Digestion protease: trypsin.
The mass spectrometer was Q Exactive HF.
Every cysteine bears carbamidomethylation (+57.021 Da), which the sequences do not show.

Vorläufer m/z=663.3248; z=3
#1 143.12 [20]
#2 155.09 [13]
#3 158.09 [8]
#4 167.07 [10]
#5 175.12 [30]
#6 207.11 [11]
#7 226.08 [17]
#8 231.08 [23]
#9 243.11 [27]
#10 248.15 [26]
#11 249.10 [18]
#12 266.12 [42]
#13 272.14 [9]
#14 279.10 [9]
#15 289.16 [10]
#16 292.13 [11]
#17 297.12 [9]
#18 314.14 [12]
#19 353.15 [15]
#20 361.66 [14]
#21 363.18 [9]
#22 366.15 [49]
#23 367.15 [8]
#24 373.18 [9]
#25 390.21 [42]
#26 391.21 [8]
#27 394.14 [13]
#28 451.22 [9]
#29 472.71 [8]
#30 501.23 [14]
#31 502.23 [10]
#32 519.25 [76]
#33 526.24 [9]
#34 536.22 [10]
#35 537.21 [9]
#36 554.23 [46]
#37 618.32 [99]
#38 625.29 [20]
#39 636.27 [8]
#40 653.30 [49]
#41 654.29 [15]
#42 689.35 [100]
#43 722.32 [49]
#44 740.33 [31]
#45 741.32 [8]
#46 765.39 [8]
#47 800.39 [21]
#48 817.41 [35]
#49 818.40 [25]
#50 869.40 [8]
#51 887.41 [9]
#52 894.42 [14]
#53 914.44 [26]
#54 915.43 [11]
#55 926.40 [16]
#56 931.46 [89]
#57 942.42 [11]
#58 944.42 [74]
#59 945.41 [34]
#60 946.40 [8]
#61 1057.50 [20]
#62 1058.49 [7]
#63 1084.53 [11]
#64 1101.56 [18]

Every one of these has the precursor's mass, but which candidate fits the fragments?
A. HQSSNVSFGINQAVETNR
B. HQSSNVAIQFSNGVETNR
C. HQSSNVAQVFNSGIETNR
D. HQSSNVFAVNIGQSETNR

Which one? A, HQSSNVSFGINQAVETNR.

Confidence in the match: 0.99
Peak assignments: 175.12: y_1 | 289.16: y_2 | 390.21: y_3 | 519.25: y_4 | 618.32: y_5 | 689.35: y_6 | 817.41: y_7 | 931.46: y_8 | 1101.56: y_10 | 818.40: y_15++ | 266.12: b_2 | 353.15: b_3 | 554.23: b_5 | 653.30: b_6 | 740.33: b_7 | 887.41: b_8 | 944.42: b_9 | 472.71: b_9++ | 1057.50: b_10 | 158.09: y_1-NH3 | 373.18: y_3-NH3 | 501.23: y_4-H2O | 502.23: y_4-NH3 | 800.39: y_7-NH3 | 914.44: y_8-NH3 | 1084.53: y_10-NH3 | 249.10: b_2-NH3 | 536.22: b_5-H2O | 636.27: b_6-NH3 | 722.32: b_7-H2O | 361.66: b_7-H2O++ | 869.40: b_8-H2O | 926.40: b_9-H2O | 243.11: int. NQ | 292.13: int. SFG | 314.14: int. NQA